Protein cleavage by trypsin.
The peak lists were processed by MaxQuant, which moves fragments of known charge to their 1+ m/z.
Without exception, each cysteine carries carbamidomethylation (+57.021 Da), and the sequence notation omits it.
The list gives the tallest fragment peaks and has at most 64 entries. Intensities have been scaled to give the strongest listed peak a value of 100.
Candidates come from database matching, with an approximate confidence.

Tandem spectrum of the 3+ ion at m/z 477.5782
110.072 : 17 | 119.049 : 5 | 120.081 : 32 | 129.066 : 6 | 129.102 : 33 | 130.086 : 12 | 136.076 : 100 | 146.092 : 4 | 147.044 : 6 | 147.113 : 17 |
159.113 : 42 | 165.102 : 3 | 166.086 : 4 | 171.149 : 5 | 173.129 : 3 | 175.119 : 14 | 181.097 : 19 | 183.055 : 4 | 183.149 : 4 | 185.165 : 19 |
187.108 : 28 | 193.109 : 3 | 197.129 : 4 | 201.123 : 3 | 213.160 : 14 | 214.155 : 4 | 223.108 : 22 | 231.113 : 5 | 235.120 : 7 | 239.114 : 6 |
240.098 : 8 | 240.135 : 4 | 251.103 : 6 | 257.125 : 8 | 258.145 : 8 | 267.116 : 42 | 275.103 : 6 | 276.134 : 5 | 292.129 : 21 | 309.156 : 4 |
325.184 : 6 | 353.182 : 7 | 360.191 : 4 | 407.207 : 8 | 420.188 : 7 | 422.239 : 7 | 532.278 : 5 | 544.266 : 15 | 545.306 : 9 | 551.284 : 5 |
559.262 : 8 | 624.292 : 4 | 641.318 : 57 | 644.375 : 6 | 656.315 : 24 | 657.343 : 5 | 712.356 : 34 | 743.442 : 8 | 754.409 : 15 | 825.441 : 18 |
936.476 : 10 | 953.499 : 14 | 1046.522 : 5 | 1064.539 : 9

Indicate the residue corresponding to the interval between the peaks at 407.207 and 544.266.
Difference 137.059, in line with histidine (H) (residue mass 137.059).

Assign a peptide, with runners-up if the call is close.
VSYQQIAPHMTR
Confidence in the match: almost certain
Other possibilities: -

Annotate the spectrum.
136.08  Y immonium
641.32  y5
159.11  a2
712.36  y6
187.11  b2
223.11  internal SY-CO
292.13  internal YQ
825.44  y7
110.07  H immonium
544.27  y4
953.50  y8
175.12  y1
936.48  y8-NH3
1064.54  y9-NH3
407.21  y3
257.13  internal QQ
420.19  internal YQQ
235.12  internal PH
251.10  internal SY
532.28  y9-H2O++
624.29  y5-NH3

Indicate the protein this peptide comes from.
DnaJ homolog subfamily A member 2 (SFRICE015690.2, A0A2H1W8L9, Spodoptera frugiperda), residues 164 to 175 (other genes whose proteins hold it: 1).

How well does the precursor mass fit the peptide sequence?
The calculated m/z is 477.5785, so the error is -0.6 ppm.

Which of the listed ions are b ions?
b2.